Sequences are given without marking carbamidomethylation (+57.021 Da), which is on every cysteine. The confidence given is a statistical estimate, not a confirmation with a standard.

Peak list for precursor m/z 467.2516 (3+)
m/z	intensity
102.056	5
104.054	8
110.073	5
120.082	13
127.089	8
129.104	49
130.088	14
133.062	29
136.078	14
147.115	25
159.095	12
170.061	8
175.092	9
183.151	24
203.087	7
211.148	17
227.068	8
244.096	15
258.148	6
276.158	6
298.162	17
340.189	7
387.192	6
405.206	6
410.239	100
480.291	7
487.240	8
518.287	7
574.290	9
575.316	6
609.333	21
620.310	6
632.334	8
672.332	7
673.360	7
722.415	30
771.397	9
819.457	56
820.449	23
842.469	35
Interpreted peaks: {"y1": 147.12, "y2": 276.16, "y3": 405.21, "y4": 518.29, "y5": 632.33, "y7": 842.47, "b2": 244.10, "y1-H2O": 129.10, "y1-NH3": 130.09, "y2-H2O": 258.15, "y3-H2O": 387.19, "b2-NH3": 227.07, "imm. E": 102.06, "imm. W": 159.10}
Best match: DQWKPLNLEEK [secure]
Modifications: none; Formula: C63H98N16O20; Bond coverage: 7 of 10; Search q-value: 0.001; Precursor neutral mass: 1398.733 Da; Peptide ends: one end was not made by the enzyme; Residues whose order the peaks leave open: D1-Q2, W3-K4, P5-L6

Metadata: The sample derives from Homo sapiens. Conditions of this sample: strain: HK-2; material: cells; treatment: sodium oxalate. The digesting enzyme was trypsin. Precursors were fragmented using HCD; instrument: Q Exactive.